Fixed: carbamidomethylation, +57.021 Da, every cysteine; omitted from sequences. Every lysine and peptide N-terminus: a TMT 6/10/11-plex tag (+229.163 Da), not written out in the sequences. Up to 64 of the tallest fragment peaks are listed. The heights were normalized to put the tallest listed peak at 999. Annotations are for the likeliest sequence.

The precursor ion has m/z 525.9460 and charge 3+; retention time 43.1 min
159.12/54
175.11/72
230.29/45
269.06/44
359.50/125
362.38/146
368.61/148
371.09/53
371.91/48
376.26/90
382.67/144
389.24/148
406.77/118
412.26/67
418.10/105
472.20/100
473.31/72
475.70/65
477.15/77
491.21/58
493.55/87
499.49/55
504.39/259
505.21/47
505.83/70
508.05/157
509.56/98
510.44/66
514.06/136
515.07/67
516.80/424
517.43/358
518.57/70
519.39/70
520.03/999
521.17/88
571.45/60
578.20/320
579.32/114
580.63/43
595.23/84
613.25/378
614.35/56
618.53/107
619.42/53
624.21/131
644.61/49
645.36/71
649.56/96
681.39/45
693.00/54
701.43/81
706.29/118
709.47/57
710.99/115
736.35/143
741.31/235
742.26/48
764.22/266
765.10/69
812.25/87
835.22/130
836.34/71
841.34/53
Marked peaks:
175.11 → y1
389.24 → y3
613.25 → y5
741.31 → y6
812.25 → y7
406.77 → y7^2
578.20 → b3
764.22 → b4
835.22 → b5
418.10 → b5^2
701.43 → b10^2
516.80 → b7-18^2
736.35 → a4
520.03 → precursor-18^3
159.12 → imm. W
579.32 → b3+i
614.35 → y5+i
742.26 → y6+i
765.10 → b4+i
836.34 → b5+i
ID: QGYWAQSHTLR
Assignment confidence: 0.99
Modifications: only the fixed ones
Formula: C68[13C]4H107N20[15N]O19
Theoretical neutral mass: 1574.8157 Da
Cleavages seen: 6 of 10
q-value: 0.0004
Organism: Mus musculus
Measured neutral mass: 1574.816 Da
Residues whose order the peaks leave open: Q1-Y3, S7-H8, T9-L10

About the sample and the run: Organisms in this study: Homo sapiens and Mus musculus. Recorded for this sample: material: hippocampus; tmt channels: Ubqln2 knockout and wild type littermates mixed; method: TMT10-plex SPS-MS3, Orbitrap Fusion; fraction: 9. Protein cleavage by trypsin. Peptides were fragmented with CID. Fragment m/z values are accurate only to about 0.5.